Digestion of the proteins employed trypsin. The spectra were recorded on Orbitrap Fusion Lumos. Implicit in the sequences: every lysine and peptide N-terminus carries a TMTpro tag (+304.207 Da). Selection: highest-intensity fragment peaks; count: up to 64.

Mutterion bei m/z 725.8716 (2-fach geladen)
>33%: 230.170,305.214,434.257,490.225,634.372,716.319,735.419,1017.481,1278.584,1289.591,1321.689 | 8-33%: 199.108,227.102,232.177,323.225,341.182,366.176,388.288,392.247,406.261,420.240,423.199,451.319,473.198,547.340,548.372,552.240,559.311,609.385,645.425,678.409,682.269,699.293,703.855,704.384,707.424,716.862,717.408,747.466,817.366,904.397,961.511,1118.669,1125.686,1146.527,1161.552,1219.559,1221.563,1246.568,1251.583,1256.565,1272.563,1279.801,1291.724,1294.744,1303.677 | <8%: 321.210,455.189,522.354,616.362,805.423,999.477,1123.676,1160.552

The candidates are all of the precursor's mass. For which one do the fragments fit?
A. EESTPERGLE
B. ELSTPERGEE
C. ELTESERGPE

Candidate B: ELSTPERGEE. For the b and y ions, the match counts are 3 for A, 12 for B and 5 for C.

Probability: 99%
Ions assigned:
1017.481 → y_9
490.225 → y_4
434.257 → b_1
305.214 → cleaved tag
716.319 → y_6
735.419 → b_4
634.372 → b_3
547.340 → b_2
904.397 → y_8
699.293 → y_6-NH3
473.198 → y_4-NH3
559.311 → b_7++
961.511 → b_6
1303.677 → b_9
717.408 → b_4-H2O
716.862 → parent-H2O++
406.261 → a_1
817.366 → y_7
707.424 → a_4
616.362 → b_3-H2O
999.477 → y_9-H2O